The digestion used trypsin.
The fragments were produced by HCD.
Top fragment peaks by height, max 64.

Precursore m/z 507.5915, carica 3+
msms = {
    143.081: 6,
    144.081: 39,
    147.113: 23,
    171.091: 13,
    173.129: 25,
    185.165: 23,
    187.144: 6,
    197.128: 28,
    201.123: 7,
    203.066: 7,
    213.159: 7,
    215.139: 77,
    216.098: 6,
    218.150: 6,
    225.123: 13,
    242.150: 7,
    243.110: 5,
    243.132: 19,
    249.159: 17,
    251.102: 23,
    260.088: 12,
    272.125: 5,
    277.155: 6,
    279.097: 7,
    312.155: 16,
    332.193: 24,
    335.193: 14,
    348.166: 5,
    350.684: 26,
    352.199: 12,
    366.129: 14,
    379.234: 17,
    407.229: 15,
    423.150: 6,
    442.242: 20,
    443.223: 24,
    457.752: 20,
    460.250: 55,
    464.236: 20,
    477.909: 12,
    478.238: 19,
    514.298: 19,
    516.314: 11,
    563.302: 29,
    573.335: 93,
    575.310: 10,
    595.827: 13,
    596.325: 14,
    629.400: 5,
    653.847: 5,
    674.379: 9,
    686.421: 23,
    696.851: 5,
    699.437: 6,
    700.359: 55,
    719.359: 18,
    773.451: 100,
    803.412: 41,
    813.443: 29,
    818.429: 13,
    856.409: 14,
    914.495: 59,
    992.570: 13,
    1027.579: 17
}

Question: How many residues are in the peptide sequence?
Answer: Length: 14 residues.

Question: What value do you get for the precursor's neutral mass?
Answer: The m/z less the proton mass (1.00728), all multiplied by 3, is 1519.753 Da.

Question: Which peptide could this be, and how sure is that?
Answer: AGSDYLTIHVESTK, near certain

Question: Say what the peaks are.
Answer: y1 147.11 | y3 335.19 | y4 464.24 | y5 563.30 | y6 700.36 | y6++ 350.68 | y7 813.44 | y7++ 407.23 | y8 914.50 | y8++ 457.75 | y9 1027.58 | y9++ 514.30 | y10++ 595.83 | y12++ 696.85 | b3 216.10 | GSD internal 260.09 | TIH internal 352.20 | SDY internal 366.13 | GSDY internal 423.15 | y10++ isotope 596.33